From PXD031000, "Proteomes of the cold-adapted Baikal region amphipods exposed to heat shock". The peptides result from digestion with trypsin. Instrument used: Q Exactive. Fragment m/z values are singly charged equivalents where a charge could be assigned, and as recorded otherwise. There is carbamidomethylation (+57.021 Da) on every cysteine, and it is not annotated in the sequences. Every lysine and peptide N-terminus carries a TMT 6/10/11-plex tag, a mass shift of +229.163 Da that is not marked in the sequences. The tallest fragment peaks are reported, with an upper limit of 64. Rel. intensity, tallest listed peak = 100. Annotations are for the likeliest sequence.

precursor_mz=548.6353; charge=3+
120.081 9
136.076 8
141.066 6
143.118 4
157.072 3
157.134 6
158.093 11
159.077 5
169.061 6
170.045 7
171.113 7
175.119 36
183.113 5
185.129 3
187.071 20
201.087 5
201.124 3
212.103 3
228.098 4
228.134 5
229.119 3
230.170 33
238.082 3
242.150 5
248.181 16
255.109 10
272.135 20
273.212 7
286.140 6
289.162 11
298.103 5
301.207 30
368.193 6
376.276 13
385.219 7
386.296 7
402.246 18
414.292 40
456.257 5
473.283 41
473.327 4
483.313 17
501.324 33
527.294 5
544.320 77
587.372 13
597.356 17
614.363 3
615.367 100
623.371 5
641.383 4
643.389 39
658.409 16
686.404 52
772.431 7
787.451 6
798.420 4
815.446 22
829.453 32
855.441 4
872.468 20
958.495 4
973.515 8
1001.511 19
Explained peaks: {"y1": 175.119, "y2": 289.162, "y3": 402.246, "y4": 473.283, "y5": 544.320, "y6": 643.389, "y7": 772.431, "y8": 829.453, "y9": 958.495, "b1": 301.207, "b2": 414.292, "b3": 501.324, "b4": 615.367, "b5": 686.404, "b6": 815.446, "b7": 872.468, "b8": 1001.511, "y1-NH3": 158.093, "y2-NH3": 272.135, "y3-NH3": 385.219, "y4-NH3": 456.257, "y5-NH3": 527.294, "b3-H2O": 483.313, "b4-H2O": 597.356, "b6-NH3": 798.420, "b7-NH3": 855.441, "a1": 273.212, "a2": 386.296, "a3": 473.327, "a4": 587.372, "a5": 658.409, "a6": 787.451, "a8": 973.515, "int. VA-CO": 143.118, "int. AL-CO": 157.134, "int. EG-CO": 159.077, "int. EG-H2O": 169.061, "int. VA": 171.113, "int. LS-H2O": 183.113, "int. AL": 185.129, "int. EG": 187.071, "int. AE": 201.087, "int. LS": 201.124, "int. LN": 228.134, "int. EV": 229.119, "int. VAA": 242.150, "int. GEV": 286.140, "whole tag": 230.170}
Match: ALSNAEGEVAALNR (0.99)
Molecular formula: C66[13C]4H119N20[15N]O24
Order not shown by the fragments: none